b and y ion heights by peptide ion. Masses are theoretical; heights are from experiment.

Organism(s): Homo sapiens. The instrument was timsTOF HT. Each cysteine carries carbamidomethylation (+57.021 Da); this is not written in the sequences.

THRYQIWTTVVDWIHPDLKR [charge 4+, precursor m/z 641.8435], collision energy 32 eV
{"mz": 239.114, "i": 345} = b(2)+
{"mz": 343.672, "i": 579} = b(5)++
{"mz": 383.222, "i": 634} = y(6)++
{"mz": 395.215, "i": 359} = b(3)+
{"mz": 416.298, "i": 662} = y(3)+
{"mz": 493.254, "i": 593} = b(7)++
{"mz": 531.325, "i": 476} = y(4)+
{"mz": 532.804, "i": 290} = y(8)++
{"mz": 543.778, "i": 290} = b(8)++
{"mz": 558.278, "i": 241} = b(4)+
{"mz": 590.317, "i": 772} = y(9)++
{"mz": 594.301, "i": 503} = b(9)++
{"mz": 628.378, "i": 1000} = y(5)+
{"mz": 639.851, "i": 565} = y(10)++
{"mz": 686.337, "i": 993} = b(5)+
{"mz": 689.385, "i": 965} = y(11)++
{"mz": 739.909, "i": 779} = y(12)++
{"mz": 750.883, "i": 903} = b(12)++
{"mz": 765.437, "i": 621} = y(6)+
{"mz": 790.433, "i": 648} = y(13)++
{"mz": 799.421, "i": 642} = b(6)+
{"mz": 878.521, "i": 476} = y(7)+
{"mz": 883.473, "i": 386} = y(14)++
{"mz": 1064.600, "i": 214} = y(8)+
{"mz": 1179.627, "i": 359} = y(9)+

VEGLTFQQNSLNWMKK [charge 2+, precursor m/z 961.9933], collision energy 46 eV
{"mz": 286.140, "i": 422} = b(3)+
{"mz": 399.224, "i": 278} = b(4)+
{"mz": 406.248, "i": 633} = y(3)+
{"mz": 500.271, "i": 811} = b(5)+
{"mz": 647.340, "i": 411} = b(6)+
{"mz": 706.370, "i": 1000} = y(5)+
{"mz": 775.398, "i": 589} = b(7)+
{"mz": 819.455, "i": 567} = y(6)+
{"mz": 903.457, "i": 533} = b(8)+
{"mz": 1017.500, "i": 344} = b(9)+
{"mz": 1020.530, "i": 567} = y(8)+
{"mz": 1148.588, "i": 667} = y(9)+
{"mz": 1276.647, "i": 678} = y(10)+
{"mz": 1331.659, "i": 600} = b(12)+
{"mz": 1423.715, "i": 322} = y(11)+

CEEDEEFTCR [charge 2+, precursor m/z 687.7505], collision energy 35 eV
{"mz": 436.197, "i": 400} = y(3)+
{"mz": 534.150, "i": 382} = b(4)+
{"mz": 583.266, "i": 427} = y(4)+
{"mz": 663.193, "i": 291} = b(5)+
{"mz": 712.308, "i": 1000} = y(5)+
{"mz": 841.351, "i": 218} = y(6)+
{"mz": 956.378, "i": 455} = y(7)+
{"mz": 1085.420, "i": 436} = y(8)+

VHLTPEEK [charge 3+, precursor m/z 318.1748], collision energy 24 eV
{"mz": 237.135, "i": 1000} = b(2)+
{"mz": 350.219, "i": 326} = b(3)+
{"mz": 405.198, "i": 364} = y(3)+
{"mz": 451.266, "i": 235} = b(4)+
{"mz": 502.251, "i": 341} = y(4)+

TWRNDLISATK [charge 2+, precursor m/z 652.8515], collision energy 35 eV
{"mz": 248.160, "i": 575} = y(2)+
{"mz": 319.198, "i": 784} = y(3)+
{"mz": 406.230, "i": 634} = y(4)+
{"mz": 444.235, "i": 706} = b(3)+
{"mz": 632.398, "i": 529} = y(6)+
{"mz": 673.305, "i": 889} = b(5)+
{"mz": 786.389, "i": 288} = b(6)+
{"mz": 861.468, "i": 431} = y(8)+
{"mz": 899.473, "i": 726} = b(7)+
{"mz": 986.505, "i": 438} = b(8)+
{"mz": 1057.542, "i": 1000} = b(9)+
{"mz": 1158.590, "i": 529} = b(10)+
{"mz": 1203.648, "i": 346} = y(10)+